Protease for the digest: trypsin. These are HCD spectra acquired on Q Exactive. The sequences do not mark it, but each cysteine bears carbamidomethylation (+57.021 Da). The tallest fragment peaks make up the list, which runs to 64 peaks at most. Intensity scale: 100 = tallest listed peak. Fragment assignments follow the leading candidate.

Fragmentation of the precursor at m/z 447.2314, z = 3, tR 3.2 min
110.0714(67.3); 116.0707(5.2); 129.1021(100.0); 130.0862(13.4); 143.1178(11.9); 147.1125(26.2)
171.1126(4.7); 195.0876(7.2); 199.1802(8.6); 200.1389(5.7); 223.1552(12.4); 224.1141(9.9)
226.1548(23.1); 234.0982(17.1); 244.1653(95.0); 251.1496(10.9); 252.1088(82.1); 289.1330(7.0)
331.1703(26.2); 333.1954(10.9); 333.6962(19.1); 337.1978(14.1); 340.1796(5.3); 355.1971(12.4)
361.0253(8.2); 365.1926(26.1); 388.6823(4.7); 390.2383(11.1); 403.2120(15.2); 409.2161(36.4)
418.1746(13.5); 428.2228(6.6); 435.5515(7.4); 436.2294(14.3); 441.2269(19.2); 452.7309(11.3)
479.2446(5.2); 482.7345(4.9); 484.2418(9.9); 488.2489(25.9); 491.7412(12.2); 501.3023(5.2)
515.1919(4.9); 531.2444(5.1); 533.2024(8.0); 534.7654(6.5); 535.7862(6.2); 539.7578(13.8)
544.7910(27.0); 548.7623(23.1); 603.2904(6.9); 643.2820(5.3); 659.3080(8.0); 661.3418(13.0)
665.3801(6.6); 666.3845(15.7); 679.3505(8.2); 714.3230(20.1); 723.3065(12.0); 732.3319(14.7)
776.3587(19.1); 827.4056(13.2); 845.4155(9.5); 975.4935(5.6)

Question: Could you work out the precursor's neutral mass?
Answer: Applying (m/z − 1.00728) × 3 yields 1338.672 Da.

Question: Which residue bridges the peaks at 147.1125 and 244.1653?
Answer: Observed difference: 97.0528. Matching residue: proline (P). Residue mass: 97.0528.

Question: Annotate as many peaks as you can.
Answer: 147.1125 = y1, 244.1653 = y2, 501.3023 = y4, 331.1703 = y5(2+), 776.3587 = y6, 388.6823 = y6(2+), 452.7309 = y7(2+), 975.4935 = y8, 488.2489 = y8(2+), 544.7910 = y9(2+), 409.2161 = y10(3+), 428.2228 = y11(3+), 252.1088 = b3, 365.1926 = b4, 436.2294 = b5, 679.3505 = b7, 340.1796 = b7(2+), 484.2418 = b9(2+), 548.7623 = b10(2+), 129.1021 = y1-H2O, 130.0862 = y1-NH3, 226.1548 = y2-H2O, 355.1971 = y3-H2O, 479.2446 = y8-H2O(2+), 535.7862 = y9-H2O(2+), 234.0982 = b3-H2O, 539.7578 = b10-H2O(2+), 224.1141 = a3, 337.1978 = a4, 441.2269 = precursor-H2O(3+), 195.0876 = internal-GH, 200.1389 = internal-AK, 223.1552 = internal-HI-CO, 251.1496 = internal-HI, 289.1330 = internal-CK, 418.1746 = internal-CKE, 533.2024 = internal-DCKE, 110.0714 = H immonium

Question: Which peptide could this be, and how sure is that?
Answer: GGHIAKDCKEPK (0.99)